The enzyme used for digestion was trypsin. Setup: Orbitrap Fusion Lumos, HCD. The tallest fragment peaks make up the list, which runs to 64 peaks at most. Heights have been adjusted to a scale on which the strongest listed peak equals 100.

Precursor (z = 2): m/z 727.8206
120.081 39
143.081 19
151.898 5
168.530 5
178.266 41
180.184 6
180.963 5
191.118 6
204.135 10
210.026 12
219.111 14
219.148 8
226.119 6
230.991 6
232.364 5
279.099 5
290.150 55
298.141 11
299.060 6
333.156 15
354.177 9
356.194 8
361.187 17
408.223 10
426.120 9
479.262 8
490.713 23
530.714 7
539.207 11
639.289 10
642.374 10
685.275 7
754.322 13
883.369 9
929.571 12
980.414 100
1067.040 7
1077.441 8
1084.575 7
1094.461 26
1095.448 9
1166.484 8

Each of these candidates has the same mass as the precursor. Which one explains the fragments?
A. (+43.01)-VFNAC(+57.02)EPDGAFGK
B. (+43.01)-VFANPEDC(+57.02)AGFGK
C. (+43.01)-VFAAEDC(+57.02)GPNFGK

B, that is, (+43.01)-VFANPEDC(+57.02)AGFGK. b and y ion matches: 6 for A, 12 for B and 5 for C.

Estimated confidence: 0.90
Marked peaks: 120.081 F immonium | 143.081 b1 | 191.118 FA-CO internal | 204.135 y2 | 219.111 FA internal | 290.150 b2 | 333.156 FAN internal | 361.187 b3 | 408.223 y4 | 479.262 y5 | 490.713 y9 2+ | 639.289 y6 | 754.322 y7 | 883.369 y8 | 980.414 y9 | 1077.441 y10-NH3 | 1094.461 y10